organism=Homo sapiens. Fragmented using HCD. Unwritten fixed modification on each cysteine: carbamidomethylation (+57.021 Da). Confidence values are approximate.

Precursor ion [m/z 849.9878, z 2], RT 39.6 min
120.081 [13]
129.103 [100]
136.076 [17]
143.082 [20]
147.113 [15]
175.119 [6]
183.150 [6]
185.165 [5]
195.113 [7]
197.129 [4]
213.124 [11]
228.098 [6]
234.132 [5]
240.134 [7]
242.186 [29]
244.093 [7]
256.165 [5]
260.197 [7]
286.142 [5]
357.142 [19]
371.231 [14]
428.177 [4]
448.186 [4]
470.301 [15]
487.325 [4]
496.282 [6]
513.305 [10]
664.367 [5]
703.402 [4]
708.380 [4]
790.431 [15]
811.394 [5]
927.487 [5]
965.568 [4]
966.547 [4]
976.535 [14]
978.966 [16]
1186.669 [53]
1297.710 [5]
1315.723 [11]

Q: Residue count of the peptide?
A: Its length is 15 residues.

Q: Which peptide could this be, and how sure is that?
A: [Carbamyl]-VLKEPISVSSEQVLK (high, 99%)

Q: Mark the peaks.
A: 129.103 = y1-H2O | 143.082 = b1 | 147.113 = y1 | 242.186 = y2-H2O | 256.165 = b2 | 260.197 = y2 | 371.231 = internal-LKE | 470.301 = y4-NH3 | 487.325 = y4 | 496.282 = b4-NH3 | 513.305 = b4 | 703.402 = y6 | 790.431 = y7 | 976.535 = y9 | 1186.669 = y11 | 1297.710 = y12-H2O | 1315.723 = y12

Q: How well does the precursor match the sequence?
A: The calculated m/z equals 849.9855; accordingly, the error equals +2.8 ppm.